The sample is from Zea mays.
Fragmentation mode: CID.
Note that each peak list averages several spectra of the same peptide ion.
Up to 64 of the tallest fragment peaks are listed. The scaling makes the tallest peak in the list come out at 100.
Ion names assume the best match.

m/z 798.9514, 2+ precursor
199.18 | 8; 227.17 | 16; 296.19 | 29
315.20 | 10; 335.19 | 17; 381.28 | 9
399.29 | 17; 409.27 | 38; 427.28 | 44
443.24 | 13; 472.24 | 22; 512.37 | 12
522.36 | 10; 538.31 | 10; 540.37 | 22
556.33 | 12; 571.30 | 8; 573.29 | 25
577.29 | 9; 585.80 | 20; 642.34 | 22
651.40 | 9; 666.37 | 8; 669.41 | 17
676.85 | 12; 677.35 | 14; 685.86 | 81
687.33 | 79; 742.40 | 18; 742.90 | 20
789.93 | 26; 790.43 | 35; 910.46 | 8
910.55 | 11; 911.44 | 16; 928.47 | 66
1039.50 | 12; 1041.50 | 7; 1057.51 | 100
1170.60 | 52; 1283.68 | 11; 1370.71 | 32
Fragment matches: y9 (1057.51); y12(2+) (685.86); y6 (687.33); y8 (928.47); y10 (1170.60); b4 (427.28); b4-H2O (409.27); precursor-NH3(2+) (790.43); y12 (1370.71); b3-H2O (296.19); precursor-H2O(2+) (789.93); y5 (573.29); y4 (472.24); b5 (540.37); y11(2+) (642.34); y10(2+) (585.80); y13(2+)+i (742.90); y13(2+) (742.40); y3 (335.19); b6 (669.41); a4 (399.29); b2 (227.17); y8-NH3 (911.44); y12-NH3(2+) (677.35); int SLLE (443.24); y12-H2O(2+) (676.85); a5 (512.37); y9-H2O (1039.50); b8 (910.55); y11 (1283.68); b5-H2O (522.36); y10-NH3(2+) (577.29); b6-H2O (651.40); y8-H2O (910.46); a2 (199.18)
What it could be:
1. LISLLEQINTHTSK, very strong
PTMs: none
Explained intensity: 94%
Bonds covered: 10 of 13
Order not shown by the fragments: Q7-I8, T12-K14